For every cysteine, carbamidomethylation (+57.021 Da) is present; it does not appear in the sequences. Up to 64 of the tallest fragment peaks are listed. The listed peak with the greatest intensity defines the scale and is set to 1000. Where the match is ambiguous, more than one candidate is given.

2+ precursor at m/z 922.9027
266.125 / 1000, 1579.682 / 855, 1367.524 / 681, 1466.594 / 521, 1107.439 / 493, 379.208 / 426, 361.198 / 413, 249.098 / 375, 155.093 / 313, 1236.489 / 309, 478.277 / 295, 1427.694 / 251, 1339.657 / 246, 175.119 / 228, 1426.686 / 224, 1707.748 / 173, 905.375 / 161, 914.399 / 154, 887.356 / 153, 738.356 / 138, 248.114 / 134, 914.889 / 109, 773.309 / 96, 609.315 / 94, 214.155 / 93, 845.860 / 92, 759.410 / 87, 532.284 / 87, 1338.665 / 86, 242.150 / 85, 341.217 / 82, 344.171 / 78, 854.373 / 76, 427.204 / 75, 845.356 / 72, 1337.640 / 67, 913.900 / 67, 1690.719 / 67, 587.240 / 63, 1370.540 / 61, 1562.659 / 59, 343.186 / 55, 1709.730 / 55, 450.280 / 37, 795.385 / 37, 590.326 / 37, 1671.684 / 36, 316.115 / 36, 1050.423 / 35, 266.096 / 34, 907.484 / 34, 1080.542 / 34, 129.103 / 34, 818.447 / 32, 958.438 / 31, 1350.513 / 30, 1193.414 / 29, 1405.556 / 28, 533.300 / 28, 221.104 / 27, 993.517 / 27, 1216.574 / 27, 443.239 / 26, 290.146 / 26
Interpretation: HQLVMEGYNWCHDR
Reliability: confident, 99%
Alternative assignments: none close
Modified residues: only the fixed ones
Calculated mass: 1843.7883 Da
Share of listed intensity explained: 76%
Residues the ladder does not order: none
Peak annotations:
* 175.119 = y1
* 214.155 = int(QL-CO)
* 242.150 = int(QL)
* 248.114 = b2-H2O
* 249.098 = b2-NH3
* 266.125 = b2
* 290.146 = y2
* 341.217 = int(QLV)
* 361.198 = b3-H2O
* 379.208 = b3
* 427.204 = y3
* 450.280 = a4
* 478.277 = b4
* 587.240 = y4
* 609.315 = b5
* 738.356 = b6
* 773.309 = y5
* 795.385 = b7
* 845.356 = y13-H2O++
* 845.860 = y13-NH3++
* 854.373 = y13++
* 887.356 = y6
* 913.900 = precursor-H2O++
* 914.399 = precursor-NH3++
* 958.438 = b8
* 1050.423 = y7
* 1107.439 = y8
* 1236.489 = y9
* 1350.513 = y10-NH3
* 1367.524 = y10
* 1466.594 = y11
* 1562.659 = y12-NH3
* 1579.682 = y12
* 1690.719 = y13-NH3
* 1707.748 = y13

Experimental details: organism=Homo sapiens. Deep proteome profiling of two hepatocellular carcinoma cell lines, Hep3B and MHCC97H, for the Chinese Human Proteome Project covering chromosomes 1, 8 and 20. Each cell line lysate was digested and separated into 24 fractions, and each was analysed in two technical replicates. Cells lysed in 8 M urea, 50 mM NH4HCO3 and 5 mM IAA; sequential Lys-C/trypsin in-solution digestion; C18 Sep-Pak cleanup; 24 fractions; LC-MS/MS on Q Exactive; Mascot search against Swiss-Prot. MS2 fragmentation method: HCD.